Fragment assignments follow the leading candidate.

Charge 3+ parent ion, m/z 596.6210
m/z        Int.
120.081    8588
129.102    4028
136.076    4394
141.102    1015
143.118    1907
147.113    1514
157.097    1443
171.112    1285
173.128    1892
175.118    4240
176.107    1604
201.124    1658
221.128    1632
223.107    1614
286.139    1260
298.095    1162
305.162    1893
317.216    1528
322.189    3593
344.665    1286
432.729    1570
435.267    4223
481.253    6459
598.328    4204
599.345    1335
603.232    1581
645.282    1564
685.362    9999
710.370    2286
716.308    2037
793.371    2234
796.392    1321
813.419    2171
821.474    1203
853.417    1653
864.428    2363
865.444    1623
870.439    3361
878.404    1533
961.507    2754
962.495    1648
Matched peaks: [(175.118, "y(1)"), (322.189, "y(2)"), (435.267, "y(3)"), (598.328, "y(4)"), (685.362, "y(5)"), (813.419, "y(6)"), (870.439, "y(7)"), (603.232, "b(5)"), (716.308, "b(6)"), (305.162, "y(2)-17"), (796.392, "y(6)-17"), (853.417, "y(7)-17"), (221.128, "a(2)"), (143.118, "internal GL-28"), (171.112, "internal GL"), (298.095, "internal C(+57.02)H"), (120.081, "imm(F)"), (136.076, "imm(Y)")]
Proposed sequence: FTC(+57.02)HGLTTGQSYIFR
Certainty: confident, 99%
Competing matches: none
Modified residues: carbamidomethylation on C3 | Calculated monoisotopic mass: 1786.8461 Da | Precursor mass error: -2.7 ppm | Bond coverage: 9 of 14 | Stretches of unproven order: F1-G5

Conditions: Sample source (organism): Rattus norvegicus. The sample was digested using trypsin. The experiment used Q Exactive as its mass spectrometer.